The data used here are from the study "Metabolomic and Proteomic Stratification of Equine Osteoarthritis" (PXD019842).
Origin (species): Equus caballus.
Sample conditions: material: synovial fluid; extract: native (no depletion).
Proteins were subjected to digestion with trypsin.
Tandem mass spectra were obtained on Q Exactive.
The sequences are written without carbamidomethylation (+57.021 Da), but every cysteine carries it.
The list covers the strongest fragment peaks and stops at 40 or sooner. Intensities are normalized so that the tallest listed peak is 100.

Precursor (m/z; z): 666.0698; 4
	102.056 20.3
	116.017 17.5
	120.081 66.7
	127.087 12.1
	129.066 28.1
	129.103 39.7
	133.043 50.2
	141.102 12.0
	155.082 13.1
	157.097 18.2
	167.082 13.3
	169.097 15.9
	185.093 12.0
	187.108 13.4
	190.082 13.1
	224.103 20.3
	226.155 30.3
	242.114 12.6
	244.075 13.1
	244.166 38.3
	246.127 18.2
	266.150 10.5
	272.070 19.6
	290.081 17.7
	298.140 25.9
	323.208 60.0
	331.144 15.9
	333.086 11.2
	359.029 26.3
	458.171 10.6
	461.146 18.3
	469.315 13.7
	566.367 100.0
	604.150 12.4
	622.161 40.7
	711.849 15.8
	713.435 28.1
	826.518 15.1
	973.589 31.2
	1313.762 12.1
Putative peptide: ECN[Deamidated]GCPAECLGVGPSVFIFPPKPK 85%; else anything else 15%
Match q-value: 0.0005
Source protein: Immunoglobulin heavy constant mu (IGHM, A0A5F5PLA4)
Protein positions: 232-255
Organism: Equus caballus
Matched peaks:
102.056 a1
120.081 F immonium
127.087 internal GP-CO
129.103 y1-H2O
133.043 C(cam) immonium
141.102 internal PA-CO
155.082 internal GP
157.097 internal GV
167.082 internal PS-H2O
169.097 internal PA
185.093 internal PS
187.108 internal SV
224.103 internal GPS-H2O
226.155 y2-H2O
242.114 internal GPS
244.166 y2
272.070 b2-H2O
290.081 b2
298.140 internal PAE
323.208 internal PPK
331.144 internal CLG
333.086 internal CN[Deamidated]G
458.171 internal CPAE
469.315 y4
566.367 y5
604.150 b5-H2O
622.161 b5
713.435 y6
826.518 y7
973.589 y8
1313.762 y12